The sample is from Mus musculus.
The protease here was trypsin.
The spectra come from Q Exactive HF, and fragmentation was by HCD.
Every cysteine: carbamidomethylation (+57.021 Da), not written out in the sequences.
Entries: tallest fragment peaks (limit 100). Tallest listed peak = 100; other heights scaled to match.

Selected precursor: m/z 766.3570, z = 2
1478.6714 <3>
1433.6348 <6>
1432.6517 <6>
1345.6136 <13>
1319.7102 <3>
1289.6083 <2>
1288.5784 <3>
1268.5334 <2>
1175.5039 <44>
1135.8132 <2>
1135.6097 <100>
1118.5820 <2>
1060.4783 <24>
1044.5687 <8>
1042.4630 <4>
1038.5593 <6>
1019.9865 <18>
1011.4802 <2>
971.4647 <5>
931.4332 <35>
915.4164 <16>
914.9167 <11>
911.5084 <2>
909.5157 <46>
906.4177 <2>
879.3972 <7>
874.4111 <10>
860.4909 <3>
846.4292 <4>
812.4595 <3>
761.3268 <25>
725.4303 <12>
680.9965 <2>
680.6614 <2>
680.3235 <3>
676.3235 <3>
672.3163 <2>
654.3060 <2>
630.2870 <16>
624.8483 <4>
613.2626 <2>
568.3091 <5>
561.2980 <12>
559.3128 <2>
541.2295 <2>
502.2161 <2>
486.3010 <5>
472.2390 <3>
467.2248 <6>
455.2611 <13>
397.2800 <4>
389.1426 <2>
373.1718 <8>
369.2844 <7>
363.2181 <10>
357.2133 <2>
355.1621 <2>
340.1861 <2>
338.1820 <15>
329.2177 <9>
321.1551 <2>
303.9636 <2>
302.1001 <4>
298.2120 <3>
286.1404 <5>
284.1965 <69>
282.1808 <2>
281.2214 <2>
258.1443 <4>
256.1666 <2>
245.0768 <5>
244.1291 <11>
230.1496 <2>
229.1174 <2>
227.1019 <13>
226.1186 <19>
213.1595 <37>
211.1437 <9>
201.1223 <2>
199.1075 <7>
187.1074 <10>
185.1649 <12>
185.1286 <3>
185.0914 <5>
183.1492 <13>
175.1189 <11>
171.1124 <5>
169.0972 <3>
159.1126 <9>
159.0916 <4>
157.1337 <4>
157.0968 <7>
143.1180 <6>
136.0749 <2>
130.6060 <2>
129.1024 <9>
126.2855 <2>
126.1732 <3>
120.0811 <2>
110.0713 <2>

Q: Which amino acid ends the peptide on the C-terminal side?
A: R = arginine.

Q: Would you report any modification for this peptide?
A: No, none.

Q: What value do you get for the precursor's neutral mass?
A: 1530.699 Da, the result of (m/z minus 1.00728) times 2.

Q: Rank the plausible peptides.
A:
1) VSGLDEGLMYEYR	almost certain, 99%

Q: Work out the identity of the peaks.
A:
| m/z | ion |
|---|---|
| 175.12 | y1+ |
| 338.18 | y2+ |
| 467.22 | y3+ |
| 630.29 | y4+ |
| 761.33 | y5+ |
| 874.41 | y6+ |
| 931.43 | y7+ |
| 1060.48 | y8+ |
| 1175.50 | y9+ |
| 1288.58 | y10+ |
| 1345.61 | y11+ |
| 1432.65 | y12+ |
| 187.11 | b2+ |
| 244.13 | b3+ |
| 357.21 | b4+ |
| 472.24 | b5+ |
| 321.16 | y2-NH3+ |
| 613.26 | y4-NH3+ |
| 1042.46 | y8-H2O+ |
| 169.10 | b2-H2O+ |
| 226.12 | b3-H2O+ |
| 159.11 | a2+ |
| 329.22 | a4+ |
| 258.14 | SGL internal |
| 286.14 | GLD internal |
| 302.10 | DEG internal |
| 373.17 | SGLD internal |
| 136.07 | Y immonium |
Probably co-isolated: VLALPEPSPAAPTLR, 2+, precursor 766.45. Ions: b2+ 213.16, b3+ 284.20, b4+ 397.28, y4+ 486.30, y7+ 725.43, y8+ 812.46, y9+ 909.52, y10+ 1038.56, y11+ 1135.61